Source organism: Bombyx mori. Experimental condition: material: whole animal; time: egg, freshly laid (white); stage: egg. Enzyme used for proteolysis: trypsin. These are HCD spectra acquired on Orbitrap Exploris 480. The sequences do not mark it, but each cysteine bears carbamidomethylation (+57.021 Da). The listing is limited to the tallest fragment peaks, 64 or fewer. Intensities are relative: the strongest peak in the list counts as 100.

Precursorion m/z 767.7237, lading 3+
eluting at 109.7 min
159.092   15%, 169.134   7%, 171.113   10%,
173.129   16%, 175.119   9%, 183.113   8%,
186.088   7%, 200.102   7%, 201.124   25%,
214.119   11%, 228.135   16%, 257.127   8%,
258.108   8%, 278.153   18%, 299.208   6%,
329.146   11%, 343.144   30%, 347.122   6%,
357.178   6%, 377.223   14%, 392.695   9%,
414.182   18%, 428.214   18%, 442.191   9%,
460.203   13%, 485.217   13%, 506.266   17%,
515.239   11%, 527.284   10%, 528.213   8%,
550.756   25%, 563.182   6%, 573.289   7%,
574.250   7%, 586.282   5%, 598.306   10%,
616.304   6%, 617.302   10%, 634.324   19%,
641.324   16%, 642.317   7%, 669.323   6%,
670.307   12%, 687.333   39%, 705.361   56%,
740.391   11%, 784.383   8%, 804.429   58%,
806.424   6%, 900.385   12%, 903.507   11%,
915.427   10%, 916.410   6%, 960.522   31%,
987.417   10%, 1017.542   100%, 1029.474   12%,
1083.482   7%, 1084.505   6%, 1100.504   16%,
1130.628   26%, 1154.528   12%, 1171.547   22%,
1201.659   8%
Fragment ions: 278.153 = y2, 377.223 = y3, 506.266 = y4, 634.324 = y5, 705.361 = y6, 804.429 = y7, 903.507 = y8, 960.522 = y9, 1017.542 = y10, 1130.628 = y11, 1201.659 = y12, 201.124 = b2, 460.203 = b5, 573.289 = b6, 687.333 = b7, 784.383 = b8, 915.427 = b9, 1029.474 = b10, 1100.504 = b11, 1171.547 = b12, 617.302 = y5-17, 183.113 = b2-18, 442.191 = b5-18, 669.323 = b7-18, 670.307 = b7-17, 1083.482 = b11-17, 1154.528 = b12-17, 173.129 = a2, 171.113 = internal-IG, 186.088 = internal-NA, 200.102 = internal-AQ, 214.119 = internal-GGV, 228.135 = internal-LN, 257.127 = internal-NAA, 258.108 = internal-QE, 329.146 = internal-AQE, 343.144 = internal-NPM, 347.122 = internal-SSGD, 357.178 = internal-QEV, 414.182 = internal-PMNA, 428.214 = internal-VAQE, 485.217 = internal-PMNAA, 598.306 = internal-PMNAAI
Peptide: ISSGDLNPMNAAIGGVVAQEVMK
Probability: 99%
PTMs: none
Mass error: -0.5 ppm
Backbone bonds with an ion: 18 of 22
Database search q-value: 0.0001
Source protein: E1 ubiquitin-activating enzyme (A0A8R2AJ07)
Species: Bombyx mori
Measured neutral mass: 2300.149 Da
Order taken from the database: I1-S2, S3-D5, M22-K23